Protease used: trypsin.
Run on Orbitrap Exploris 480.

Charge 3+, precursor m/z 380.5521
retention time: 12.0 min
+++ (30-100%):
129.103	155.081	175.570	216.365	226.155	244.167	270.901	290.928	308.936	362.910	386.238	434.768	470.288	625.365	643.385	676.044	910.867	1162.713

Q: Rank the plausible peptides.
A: EAAPKKEAAPK
Confidence: firm, 99%
Other candidates: none

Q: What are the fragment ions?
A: 434.768 = y8(2+) | 129.103 = y1-H2O | 244.167 = y2 | 643.385 = y6 | 386.238 = y4 | 625.365 = b6 | 470.288 = y9(2+) | 226.155 = y2-H2O

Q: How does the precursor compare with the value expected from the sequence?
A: With a calculated m/z of 380.5522, the error comes to -0.1 ppm.

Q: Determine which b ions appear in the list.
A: b6.

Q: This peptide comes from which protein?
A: Dihydrolipoyllysine-residue succinyltransferase component of 2-oxoglutarate dehydrogenase complex, mitochondrial (KGD2, P19262), residues 189 to 199.